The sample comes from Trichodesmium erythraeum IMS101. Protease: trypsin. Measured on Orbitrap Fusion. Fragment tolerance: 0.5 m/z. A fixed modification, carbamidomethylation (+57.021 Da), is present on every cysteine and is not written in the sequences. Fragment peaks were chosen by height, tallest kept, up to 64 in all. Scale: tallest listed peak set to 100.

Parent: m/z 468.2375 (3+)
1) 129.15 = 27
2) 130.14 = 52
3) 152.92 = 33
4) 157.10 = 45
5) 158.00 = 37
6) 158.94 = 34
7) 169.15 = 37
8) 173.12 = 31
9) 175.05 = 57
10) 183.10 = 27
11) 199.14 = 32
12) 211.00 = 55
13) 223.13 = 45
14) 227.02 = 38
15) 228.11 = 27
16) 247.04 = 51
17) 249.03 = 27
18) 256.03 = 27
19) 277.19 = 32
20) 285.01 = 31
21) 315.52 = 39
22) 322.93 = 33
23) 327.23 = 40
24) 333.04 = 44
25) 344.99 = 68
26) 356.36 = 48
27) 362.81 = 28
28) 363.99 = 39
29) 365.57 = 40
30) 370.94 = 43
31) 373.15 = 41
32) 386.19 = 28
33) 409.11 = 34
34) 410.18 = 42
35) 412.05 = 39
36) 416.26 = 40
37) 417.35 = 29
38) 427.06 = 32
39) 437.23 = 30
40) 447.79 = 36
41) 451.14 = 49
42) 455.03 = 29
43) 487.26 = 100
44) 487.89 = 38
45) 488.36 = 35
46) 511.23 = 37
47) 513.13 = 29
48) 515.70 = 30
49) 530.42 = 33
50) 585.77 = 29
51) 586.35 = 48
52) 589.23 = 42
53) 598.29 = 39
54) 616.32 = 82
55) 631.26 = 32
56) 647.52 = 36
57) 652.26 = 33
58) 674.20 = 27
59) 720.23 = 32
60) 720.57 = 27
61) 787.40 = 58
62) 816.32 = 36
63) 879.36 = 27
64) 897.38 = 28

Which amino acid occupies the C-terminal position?
That is arginine (R).

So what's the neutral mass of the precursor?
1401.691 Da; that is (m/z − 1.00728) times 3.

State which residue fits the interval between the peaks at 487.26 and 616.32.
The peaks are 129.06 apart, matching glutamate (E) with residue mass 129.04.

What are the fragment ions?
157.10 (y1-H2O) | 175.05 (y1) | 327.23 (y3-H2O) | 373.15 (a3) | 416.26 (y4) | 487.26 (y5) | 585.77 (y11-H2O^2+) | 616.32 (y6) | 652.26 (y12^2+) | 674.20 (b6) | 787.40 (b7)

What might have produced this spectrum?
VDWGESLEAAVAR
ID confidence: 99%